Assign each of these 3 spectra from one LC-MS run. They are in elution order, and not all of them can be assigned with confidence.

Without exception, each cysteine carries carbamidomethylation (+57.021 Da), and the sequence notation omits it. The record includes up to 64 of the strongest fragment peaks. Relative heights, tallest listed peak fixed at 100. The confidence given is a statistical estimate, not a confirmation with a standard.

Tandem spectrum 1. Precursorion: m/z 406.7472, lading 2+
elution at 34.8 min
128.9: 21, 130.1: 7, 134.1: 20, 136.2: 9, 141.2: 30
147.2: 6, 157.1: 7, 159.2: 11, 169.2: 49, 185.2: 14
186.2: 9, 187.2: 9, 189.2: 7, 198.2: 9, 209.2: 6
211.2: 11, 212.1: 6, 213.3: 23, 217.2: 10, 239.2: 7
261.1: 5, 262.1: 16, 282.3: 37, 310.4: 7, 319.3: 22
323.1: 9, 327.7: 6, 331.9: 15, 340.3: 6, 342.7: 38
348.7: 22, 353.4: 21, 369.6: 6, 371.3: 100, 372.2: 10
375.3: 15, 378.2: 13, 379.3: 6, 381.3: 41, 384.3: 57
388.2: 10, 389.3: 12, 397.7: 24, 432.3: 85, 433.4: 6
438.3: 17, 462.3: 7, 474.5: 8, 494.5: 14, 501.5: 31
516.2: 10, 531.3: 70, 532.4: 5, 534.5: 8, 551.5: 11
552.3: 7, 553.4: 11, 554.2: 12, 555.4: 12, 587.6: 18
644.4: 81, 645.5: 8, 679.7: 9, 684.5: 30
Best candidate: no confident match

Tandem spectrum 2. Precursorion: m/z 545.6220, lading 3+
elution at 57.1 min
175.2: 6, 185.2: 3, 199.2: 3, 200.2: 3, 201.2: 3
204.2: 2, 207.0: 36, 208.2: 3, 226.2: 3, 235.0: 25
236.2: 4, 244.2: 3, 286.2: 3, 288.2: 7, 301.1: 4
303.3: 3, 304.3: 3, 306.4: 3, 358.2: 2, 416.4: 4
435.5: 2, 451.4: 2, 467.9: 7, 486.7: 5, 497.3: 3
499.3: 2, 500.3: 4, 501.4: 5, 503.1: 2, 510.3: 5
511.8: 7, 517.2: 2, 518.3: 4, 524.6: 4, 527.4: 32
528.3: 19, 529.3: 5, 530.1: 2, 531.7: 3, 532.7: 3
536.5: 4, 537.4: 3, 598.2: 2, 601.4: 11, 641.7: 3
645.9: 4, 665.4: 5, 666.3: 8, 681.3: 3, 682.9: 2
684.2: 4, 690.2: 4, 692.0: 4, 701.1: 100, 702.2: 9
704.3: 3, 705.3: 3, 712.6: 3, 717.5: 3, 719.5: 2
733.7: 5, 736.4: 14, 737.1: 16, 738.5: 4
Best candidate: no peptide assigned

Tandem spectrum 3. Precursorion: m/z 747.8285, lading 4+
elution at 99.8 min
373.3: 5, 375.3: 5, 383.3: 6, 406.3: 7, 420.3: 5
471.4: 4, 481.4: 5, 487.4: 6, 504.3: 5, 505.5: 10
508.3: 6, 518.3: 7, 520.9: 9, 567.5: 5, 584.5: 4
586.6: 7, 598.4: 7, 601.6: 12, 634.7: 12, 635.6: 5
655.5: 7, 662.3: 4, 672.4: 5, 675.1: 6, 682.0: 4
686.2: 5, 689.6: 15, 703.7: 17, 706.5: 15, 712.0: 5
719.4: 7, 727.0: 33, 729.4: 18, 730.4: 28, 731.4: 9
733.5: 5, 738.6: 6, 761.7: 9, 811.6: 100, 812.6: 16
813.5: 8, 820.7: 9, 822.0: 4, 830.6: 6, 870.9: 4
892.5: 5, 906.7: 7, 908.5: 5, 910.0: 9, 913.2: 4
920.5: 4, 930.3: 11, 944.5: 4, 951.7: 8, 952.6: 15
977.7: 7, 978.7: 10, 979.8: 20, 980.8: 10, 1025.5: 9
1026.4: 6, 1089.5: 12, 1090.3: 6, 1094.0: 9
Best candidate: none found

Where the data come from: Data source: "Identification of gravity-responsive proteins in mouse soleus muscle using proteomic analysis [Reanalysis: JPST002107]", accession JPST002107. Source species: Mus musculus. The sample: strain: C57BL/6J; material: soleus muscle; treatment: spaceflight. Enzymatic digestion was performed using trypsin. The instrument used was LTQ Orbitrap Elite. Low-resolution MS/MS; allow 0.5 m/z on fragment masses.